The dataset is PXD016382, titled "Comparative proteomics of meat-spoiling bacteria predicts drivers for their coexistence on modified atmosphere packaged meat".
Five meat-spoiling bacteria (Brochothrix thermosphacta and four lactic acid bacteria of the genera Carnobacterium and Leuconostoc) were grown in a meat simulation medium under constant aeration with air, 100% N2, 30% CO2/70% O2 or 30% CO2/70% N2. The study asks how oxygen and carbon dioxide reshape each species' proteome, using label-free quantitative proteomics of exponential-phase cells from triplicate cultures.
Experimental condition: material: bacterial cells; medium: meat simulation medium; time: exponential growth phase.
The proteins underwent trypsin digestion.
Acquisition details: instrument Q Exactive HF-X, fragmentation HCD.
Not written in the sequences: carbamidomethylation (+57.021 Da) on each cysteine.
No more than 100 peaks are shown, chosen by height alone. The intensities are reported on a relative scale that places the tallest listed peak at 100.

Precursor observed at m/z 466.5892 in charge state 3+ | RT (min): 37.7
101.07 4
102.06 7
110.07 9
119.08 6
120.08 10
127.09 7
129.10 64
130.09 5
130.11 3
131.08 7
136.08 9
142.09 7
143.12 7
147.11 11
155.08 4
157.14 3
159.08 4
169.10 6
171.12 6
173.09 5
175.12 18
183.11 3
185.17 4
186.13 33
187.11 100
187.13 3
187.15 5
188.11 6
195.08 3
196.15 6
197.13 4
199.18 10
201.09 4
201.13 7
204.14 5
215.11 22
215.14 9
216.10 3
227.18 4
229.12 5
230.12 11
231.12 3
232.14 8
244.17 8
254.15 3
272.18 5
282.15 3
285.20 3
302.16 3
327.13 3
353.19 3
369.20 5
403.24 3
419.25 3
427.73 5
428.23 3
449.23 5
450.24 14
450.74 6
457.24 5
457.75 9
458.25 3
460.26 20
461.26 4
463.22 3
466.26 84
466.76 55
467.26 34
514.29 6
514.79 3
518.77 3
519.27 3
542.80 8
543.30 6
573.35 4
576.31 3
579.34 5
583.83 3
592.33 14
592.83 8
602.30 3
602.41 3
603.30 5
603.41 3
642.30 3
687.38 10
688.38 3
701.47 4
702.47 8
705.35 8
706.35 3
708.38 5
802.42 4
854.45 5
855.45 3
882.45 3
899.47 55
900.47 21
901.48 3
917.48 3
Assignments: y1 175.12 | y3 403.24 | y4 460.26 | y5 573.35 | y7 802.42 | y8 899.47 | y8(2+) 450.24 | y9(2+) 514.29 | y10(2+) 542.80 | y11(2+) 592.33 | b2 215.11 | y8-NH3 882.45 | b4-H2O 353.19 | a2 187.11 | int. VGK 285.20 | int. PDN 327.13 | a2 iso1 188.11 | y8(2+) iso1 450.74 | y4 iso1 461.26 | y9(2+) iso1 514.79 | y10(2+) iso1 543.30 | y11(2+) iso1 592.83 | y8 iso1 900.47 | y8 iso2 901.48
Best match: DVVGKPDNLGIDR (prob. 0.99)
PTMs: none; Molecular formula: C59H100N18O21; Theoretical neutral mass: 1396.7310 Da; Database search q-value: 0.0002; Source protein: DRTGG domain-containing protein (RAK27_06340, A0AAW9JXN8); Position in protein: 242-254; Organism: Carnobacterium maltaromaticum; Neutral mass: 1396.746 Da; Stretches of unproven order: D1-V2, D7-N8, I11-D12